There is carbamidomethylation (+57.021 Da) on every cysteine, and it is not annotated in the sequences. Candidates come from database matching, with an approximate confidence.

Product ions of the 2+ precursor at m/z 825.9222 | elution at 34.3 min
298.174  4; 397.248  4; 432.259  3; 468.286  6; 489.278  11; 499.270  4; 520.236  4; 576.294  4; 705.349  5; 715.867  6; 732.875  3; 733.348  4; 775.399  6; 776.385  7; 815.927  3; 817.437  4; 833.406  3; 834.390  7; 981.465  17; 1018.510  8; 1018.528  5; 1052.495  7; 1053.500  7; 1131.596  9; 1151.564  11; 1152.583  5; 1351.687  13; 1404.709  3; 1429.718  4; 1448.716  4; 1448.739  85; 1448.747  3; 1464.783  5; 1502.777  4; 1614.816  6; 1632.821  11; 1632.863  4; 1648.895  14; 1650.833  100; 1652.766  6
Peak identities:
432.259: y3
489.278: y4
733.348: y6
834.390: y7
981.465: y8
1052.495: y9
1151.564: y10
576.294: y10++
1351.687: y12
1448.739: y13
775.399: y14++
817.437: b8
715.867: y13-H2O++
1650.833: prec
298.174: int. PSI
397.248: int. PSIV
1053.500: y9 13C
Interpretation: TTPSIVAFTEDGERK - 99%
Modified residues: none
Cleavages seen: 10 of 14
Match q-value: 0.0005

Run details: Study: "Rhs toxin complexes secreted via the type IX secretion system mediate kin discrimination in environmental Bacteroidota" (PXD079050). The sample comes from Chryseobacterium nematophagum. Experimental condition: material: culture supernatant (secreted proteins); time: overnight culture; extract: TCA precipitation. The digesting enzyme was trypsin. Which instrument? timsTOF HT.